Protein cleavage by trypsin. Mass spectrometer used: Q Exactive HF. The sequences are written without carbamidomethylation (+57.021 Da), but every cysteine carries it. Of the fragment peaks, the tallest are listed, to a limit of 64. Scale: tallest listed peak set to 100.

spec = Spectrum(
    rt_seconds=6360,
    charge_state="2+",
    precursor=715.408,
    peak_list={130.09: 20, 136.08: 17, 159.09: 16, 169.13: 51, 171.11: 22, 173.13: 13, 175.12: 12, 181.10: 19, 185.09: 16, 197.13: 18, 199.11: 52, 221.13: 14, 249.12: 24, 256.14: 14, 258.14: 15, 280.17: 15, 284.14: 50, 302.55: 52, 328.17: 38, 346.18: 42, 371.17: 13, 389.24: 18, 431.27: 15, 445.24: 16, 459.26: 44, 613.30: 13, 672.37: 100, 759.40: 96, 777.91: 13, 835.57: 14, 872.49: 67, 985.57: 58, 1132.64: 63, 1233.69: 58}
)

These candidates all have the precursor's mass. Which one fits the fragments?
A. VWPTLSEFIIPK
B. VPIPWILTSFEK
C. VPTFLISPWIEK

C

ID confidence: 0.99
Annotated peaks: y3 (389.24) | y5 (672.37) | y6 (759.40) | y7 (872.49) | y8 (985.57) | y9 (1132.64) | y10 (1233.69) | b2 (197.13) | b4 (445.24) | y1-NH3 (130.09) | y2-H2O (258.14) | b3-H2O (280.17) | a2 (169.13) | internal-PT-CO (171.11) | internal-PT-H2O (181.10) | internal-SP (185.09) | internal-PT (199.11) | internal-TF-CO (221.13) | internal-TF (249.12) | internal-PW-CO (256.14) | internal-PW (284.14) | internal-PTF-H2O (328.17) | internal-PTF (346.18) | internal-SPW (371.17) | internal-PTFL (459.26) | W immonium (159.09)